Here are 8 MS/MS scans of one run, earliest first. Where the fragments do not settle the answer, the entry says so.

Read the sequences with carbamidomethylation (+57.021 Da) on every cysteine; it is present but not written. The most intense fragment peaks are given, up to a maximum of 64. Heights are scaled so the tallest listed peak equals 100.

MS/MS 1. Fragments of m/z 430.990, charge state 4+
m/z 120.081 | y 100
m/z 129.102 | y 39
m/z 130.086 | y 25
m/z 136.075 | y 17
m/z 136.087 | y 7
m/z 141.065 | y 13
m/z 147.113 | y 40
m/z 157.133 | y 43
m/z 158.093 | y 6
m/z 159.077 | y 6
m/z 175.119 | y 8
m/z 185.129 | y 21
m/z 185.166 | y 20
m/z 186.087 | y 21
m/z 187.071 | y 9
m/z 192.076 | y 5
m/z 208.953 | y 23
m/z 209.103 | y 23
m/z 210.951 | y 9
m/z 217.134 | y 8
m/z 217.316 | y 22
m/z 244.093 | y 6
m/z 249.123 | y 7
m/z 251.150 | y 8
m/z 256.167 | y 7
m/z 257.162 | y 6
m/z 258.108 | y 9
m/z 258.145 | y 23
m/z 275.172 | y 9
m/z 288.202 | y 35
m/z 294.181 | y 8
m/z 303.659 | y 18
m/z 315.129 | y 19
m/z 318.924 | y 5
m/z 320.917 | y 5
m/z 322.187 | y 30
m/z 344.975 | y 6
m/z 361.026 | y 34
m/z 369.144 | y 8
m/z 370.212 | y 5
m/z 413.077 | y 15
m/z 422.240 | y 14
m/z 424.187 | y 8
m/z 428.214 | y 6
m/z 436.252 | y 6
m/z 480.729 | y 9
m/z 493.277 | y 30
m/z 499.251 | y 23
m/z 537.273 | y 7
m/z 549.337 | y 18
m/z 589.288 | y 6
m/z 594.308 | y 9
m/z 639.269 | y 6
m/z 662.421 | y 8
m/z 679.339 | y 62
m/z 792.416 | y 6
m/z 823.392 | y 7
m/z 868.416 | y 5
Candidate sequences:
1) VLAHISGDEHLIAAFK [fairly confident]
Fragment ions: 120.081 -> imm F, 129.102 -> y1-H2O, 130.086 -> y1-NH3, 147.113 -> y1, 185.166 -> a2, 258.145 -> internal ISG, 275.172 -> y5^2, 294.181 -> y2, 322.187 -> internal LAH, 436.252 -> y4, 549.337 -> y5, 594.308 -> y11^2, 662.421 -> y6
Likely also present: AIANELGEAFQK, 3+, precursor 430.90. Ions: 185.129 -> b2, 256.167 -> b3, 422.240 -> y3, 493.277 -> y4, 499.251 -> b5, 679.339 -> y6, 792.416 -> y7

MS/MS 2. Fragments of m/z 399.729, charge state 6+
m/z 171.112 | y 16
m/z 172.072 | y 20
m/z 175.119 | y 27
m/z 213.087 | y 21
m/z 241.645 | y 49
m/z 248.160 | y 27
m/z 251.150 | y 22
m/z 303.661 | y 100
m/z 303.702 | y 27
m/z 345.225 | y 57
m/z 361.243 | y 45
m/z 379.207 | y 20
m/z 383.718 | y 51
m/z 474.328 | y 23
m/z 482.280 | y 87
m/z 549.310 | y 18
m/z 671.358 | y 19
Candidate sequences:
1) GLIHQPNTSKLPDLINGIHAVR [fairly confident]
Fragment ions: 171.112 -> b2, 172.072 -> internal NG, 175.119 -> y1, 213.087 -> internal PD, 241.645 -> y4^2, 251.150 -> internal IH, 345.225 -> y3, 379.207 -> internal IHQ, 383.718 -> y7^2, 482.280 -> y4, 549.310 -> b5

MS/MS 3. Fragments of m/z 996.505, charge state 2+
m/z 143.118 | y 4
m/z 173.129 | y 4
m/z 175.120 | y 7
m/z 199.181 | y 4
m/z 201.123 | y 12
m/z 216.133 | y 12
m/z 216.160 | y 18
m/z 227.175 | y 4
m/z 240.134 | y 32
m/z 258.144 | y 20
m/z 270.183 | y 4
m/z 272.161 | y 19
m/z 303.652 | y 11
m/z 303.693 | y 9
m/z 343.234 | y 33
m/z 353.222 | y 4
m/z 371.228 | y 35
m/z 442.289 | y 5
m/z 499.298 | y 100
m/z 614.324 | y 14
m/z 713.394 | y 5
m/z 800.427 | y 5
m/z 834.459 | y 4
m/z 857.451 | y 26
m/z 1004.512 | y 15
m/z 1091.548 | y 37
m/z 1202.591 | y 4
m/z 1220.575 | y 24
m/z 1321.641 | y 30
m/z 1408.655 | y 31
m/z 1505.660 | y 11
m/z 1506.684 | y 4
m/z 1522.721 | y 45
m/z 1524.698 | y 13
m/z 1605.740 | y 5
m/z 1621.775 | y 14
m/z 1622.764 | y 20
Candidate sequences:
1) VTGLVNSTESFGSVDGPGIR [confident]
Fragment ions: 173.129 -> a2, 175.120 -> y1, 201.123 -> b2, 240.134 -> b3-H2O, 258.144 -> b3, 270.183 -> internal GLV, 272.161 -> internal TGL, 343.234 -> a4, 353.222 -> b4-H2O, 371.228 -> b4, 499.298 -> y5, 614.324 -> y6, 713.394 -> y7, 800.427 -> y8, 857.451 -> y9, 1004.512 -> y10, 1091.548 -> y11, 1202.591 -> y12-H2O, 1220.575 -> y12, 1321.641 -> y13, 1408.655 -> y14, 1522.721 -> y15, 1621.775 -> y16

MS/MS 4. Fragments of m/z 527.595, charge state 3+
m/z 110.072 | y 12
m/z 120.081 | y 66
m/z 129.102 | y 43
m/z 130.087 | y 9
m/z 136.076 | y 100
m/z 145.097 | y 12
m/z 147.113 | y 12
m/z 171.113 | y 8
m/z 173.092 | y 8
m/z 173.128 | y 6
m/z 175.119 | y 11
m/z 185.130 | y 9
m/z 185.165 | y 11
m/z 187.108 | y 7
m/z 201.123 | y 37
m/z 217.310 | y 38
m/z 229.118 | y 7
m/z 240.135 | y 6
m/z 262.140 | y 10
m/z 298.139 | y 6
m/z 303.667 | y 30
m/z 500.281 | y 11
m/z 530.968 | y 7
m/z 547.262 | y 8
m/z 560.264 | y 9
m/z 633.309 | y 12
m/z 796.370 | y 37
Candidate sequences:
1) LADSIGDIYEELDK [fairly confident]
Fragment ions: 129.102 -> y1-H2O, 130.087 -> y1-NH3, 136.076 -> imm Y, 147.113 -> y1, 185.130 -> b2, 262.140 -> y2, 500.281 -> b5, 633.309 -> y5, 796.370 -> y6

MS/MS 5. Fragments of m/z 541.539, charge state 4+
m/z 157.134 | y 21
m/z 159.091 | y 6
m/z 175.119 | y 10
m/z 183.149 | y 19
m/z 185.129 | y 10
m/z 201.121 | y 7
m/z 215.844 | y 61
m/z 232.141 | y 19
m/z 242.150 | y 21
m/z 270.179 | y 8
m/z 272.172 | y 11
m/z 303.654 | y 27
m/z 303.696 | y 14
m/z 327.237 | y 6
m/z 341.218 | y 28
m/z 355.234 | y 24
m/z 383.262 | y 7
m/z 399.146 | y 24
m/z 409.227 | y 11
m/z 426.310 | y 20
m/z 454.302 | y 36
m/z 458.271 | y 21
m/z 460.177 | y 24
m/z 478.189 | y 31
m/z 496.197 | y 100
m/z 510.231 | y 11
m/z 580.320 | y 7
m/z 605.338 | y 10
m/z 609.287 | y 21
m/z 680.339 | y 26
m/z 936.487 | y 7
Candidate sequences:
1) RSTIFPSFIGYTIAVYDGR [fairly confident]
Fragment ions: 175.119 -> y1, 232.141 -> y2, 458.271 -> b4, 510.231 -> y4, 605.338 -> b5, 609.287 -> y5, 680.339 -> y6, 936.487 -> b8

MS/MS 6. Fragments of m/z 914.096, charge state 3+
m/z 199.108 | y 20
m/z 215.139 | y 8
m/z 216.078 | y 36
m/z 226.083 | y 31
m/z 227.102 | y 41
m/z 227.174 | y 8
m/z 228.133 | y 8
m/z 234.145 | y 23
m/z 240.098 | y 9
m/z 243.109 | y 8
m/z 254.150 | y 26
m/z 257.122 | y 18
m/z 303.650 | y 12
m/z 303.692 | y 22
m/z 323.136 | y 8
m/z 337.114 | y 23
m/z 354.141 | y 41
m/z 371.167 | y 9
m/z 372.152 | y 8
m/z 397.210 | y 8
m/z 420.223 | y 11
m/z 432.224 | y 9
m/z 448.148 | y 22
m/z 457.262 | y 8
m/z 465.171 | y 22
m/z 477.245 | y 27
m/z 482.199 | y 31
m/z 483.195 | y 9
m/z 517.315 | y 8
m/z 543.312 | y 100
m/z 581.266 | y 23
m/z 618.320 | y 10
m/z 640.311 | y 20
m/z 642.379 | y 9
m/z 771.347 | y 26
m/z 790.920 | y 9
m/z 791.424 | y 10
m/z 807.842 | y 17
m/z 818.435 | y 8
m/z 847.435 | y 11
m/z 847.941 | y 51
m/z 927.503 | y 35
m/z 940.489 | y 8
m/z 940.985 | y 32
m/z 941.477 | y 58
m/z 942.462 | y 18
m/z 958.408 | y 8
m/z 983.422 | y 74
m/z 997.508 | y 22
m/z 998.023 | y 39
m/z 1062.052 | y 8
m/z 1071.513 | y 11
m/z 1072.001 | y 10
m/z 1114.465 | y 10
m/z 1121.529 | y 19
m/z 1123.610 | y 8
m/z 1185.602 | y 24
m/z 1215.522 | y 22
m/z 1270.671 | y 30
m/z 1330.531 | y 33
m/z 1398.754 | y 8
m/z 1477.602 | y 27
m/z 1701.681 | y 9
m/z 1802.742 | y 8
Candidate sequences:
1) ENQQVLLLTSHFDTMPDMYGWSK [confident]
Fragment ions: 226.083 -> b2-H2O, 234.145 -> y2, 354.141 -> b3-H2O, 371.167 -> internal NQQ, 372.152 -> b3, 420.223 -> y3, 477.245 -> y4, 482.199 -> b4-H2O, 581.266 -> b5-H2O, 640.311 -> y5, 771.347 -> y6, 807.842 -> y13^2, 958.408 -> y16^2, 983.422 -> y8, 1071.513 -> y18^2, 1114.465 -> y9, 1215.522 -> y10, 1330.531 -> y11, 1477.602 -> y12, 1701.681 -> y14, 1802.742 -> y15

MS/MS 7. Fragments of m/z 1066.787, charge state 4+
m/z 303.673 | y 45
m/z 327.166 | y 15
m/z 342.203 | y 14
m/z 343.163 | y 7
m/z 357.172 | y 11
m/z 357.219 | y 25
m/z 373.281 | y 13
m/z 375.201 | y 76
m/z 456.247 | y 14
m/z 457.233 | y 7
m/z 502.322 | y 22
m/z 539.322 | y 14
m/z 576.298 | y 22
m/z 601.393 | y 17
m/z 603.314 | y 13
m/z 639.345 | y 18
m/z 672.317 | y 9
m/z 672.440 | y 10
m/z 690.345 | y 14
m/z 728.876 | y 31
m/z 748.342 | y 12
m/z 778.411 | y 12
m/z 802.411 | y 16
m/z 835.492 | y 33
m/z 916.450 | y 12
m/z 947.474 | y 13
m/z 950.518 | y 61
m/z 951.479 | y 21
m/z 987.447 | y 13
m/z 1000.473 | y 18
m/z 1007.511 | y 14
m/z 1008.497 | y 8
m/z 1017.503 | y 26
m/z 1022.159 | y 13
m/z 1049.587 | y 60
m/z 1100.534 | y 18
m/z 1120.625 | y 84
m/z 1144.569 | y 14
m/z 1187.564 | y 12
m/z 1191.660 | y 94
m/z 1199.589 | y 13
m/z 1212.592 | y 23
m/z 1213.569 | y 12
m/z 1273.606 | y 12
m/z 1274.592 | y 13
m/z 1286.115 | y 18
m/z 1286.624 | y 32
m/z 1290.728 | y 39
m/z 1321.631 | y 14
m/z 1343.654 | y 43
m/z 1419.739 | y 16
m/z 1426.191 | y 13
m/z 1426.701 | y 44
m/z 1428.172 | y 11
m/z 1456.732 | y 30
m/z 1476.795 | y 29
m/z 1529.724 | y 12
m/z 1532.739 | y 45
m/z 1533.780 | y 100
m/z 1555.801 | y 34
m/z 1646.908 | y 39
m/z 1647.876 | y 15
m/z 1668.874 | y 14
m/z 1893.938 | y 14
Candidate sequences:
1) NFIIDLDLGSIPDPIAFGNMLDHQVGVVEHGLFNGMVNR [tentative]
Fragment ions: 375.201 -> b3, 576.298 -> y5, 603.314 -> b5, 690.345 -> y6, 1007.511 -> y9, 1144.569 -> y10, 1273.606 -> y11, 1426.191 -> y26^2

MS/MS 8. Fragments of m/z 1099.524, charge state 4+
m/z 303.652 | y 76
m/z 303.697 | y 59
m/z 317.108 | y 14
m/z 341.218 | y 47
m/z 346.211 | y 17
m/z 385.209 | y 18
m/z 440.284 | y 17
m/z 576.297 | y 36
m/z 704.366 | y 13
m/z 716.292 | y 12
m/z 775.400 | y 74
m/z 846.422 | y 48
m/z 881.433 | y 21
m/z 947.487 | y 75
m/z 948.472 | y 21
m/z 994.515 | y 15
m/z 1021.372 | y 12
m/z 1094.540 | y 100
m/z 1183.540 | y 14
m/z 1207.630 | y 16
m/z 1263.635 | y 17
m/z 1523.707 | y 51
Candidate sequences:
1) LVQVYDYLSSLYQVGLDVTDEEGDAVSNDIFTAAQTEAQK [fairly confident]
Fragment ions: 317.108 -> internal SND, 341.218 -> b3, 346.211 -> y3, 385.209 -> internal VGLD, 440.284 -> b4, 576.297 -> y5, 704.366 -> y6, 775.400 -> y7, 846.422 -> y8, 881.433 -> b7, 947.487 -> y9, 994.515 -> b8, 1094.540 -> y10, 1207.630 -> y11, 1523.707 -> y14

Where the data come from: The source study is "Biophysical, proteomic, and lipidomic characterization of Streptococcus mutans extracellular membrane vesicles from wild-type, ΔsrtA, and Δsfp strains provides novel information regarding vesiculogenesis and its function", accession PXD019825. The sample material stems from Streptococcus mutans serotype C. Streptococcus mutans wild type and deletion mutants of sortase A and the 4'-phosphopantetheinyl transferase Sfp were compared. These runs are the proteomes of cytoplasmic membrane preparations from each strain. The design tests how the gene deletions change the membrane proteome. Recorded for this sample: material: cytoplasmic membrane; medium: Terleckyj defined medium; genotype: wild type. The digesting enzyme was trypsin. Spectra from Q Exactive HF.